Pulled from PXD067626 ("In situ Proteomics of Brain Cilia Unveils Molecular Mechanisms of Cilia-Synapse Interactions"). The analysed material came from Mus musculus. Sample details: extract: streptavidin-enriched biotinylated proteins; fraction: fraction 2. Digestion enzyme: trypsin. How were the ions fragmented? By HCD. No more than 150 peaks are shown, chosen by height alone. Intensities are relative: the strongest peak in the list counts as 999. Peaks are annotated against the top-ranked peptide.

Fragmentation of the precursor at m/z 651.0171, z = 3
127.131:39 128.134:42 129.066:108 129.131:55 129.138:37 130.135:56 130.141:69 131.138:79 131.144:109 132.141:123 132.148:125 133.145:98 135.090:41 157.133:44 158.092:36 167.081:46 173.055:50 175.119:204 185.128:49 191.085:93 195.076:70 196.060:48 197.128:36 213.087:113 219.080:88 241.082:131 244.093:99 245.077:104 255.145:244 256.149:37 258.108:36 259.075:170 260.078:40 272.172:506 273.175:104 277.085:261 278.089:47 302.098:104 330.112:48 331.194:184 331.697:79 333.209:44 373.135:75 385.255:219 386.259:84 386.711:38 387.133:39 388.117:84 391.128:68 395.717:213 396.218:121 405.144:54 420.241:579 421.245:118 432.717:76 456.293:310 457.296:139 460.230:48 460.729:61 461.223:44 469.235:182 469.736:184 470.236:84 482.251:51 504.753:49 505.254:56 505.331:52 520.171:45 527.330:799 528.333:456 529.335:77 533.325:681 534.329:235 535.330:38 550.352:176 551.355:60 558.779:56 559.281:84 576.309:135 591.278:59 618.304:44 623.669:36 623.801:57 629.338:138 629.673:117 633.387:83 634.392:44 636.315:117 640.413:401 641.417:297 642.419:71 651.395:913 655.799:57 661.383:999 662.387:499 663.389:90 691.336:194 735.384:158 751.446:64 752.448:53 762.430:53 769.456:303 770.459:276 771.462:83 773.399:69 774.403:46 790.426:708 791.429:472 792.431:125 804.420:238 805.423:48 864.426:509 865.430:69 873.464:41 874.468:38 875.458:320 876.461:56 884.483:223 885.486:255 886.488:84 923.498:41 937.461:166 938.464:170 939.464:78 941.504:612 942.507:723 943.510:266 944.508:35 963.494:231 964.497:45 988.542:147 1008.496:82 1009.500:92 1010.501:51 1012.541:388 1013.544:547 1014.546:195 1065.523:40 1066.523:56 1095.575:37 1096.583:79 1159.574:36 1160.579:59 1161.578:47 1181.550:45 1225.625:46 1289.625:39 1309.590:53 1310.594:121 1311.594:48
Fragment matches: 175.12: y1 +R; 576.31: y5; 691.34: y6 +D; 804.42: y7 +I; 875.46: y8 +A; 988.54: y9 +L; 636.32: b3 +[TMTpro]-EDS; 735.38: b4 +V; 864.43: b5 +E; 963.49: b6 +V; 158.09: y1-NH3; 559.28: y5-NH3; 618.30: b3-H2O; 127.13: reporter; 128.13: reporter; 129.13: reporter; 129.14: reporter; 130.14: reporter; 130.14: reporter; 131.14: reporter; 131.14: reporter; 132.14: reporter; 132.15: reporter; 133.15: reporter; 805.42: y7 M+1; 865.43: b5 M+1; 876.46: y8 M+1; 964.50: b6 M+1
Putative peptide: [TMTpro]-EDSVEVLAIDNTSVR
Confidence in the match: very likely, 85%
Modifications: a TMTpro tag on the N-terminus
Chemical formula: C76[13C]7H140N20[15N]2O31
Calculated mass: 1950.0230 Da
Precursor error: +3.3 ppm
Matched intensity: 15%
Cleavages seen: 9 of 14
From protein: Methylmalonyl-CoA mutase, mitochondrial (Mmut, P16332)
Taxon: Mus musculus
Stretches of unproven order: E1-S3, N11-V14
Likely interfering peptide: [TMTpro]-DLQEM[Oxidation]AGDEIAALPR, charge 3, m/z 650.34; its peaks: 272.17: y2; 385.26: y3; 456.29: y4; 527.33: y5; 533.33: b2; 640.41: y6; 661.38: b3; 769.46: y7; 790.43: b4; 884.48: y8; 937.46: b5; 941.50: y9; 1008.50: b6; 1012.54: y10; 1065.52: b7; 1159.57: y11; 1309.59: b9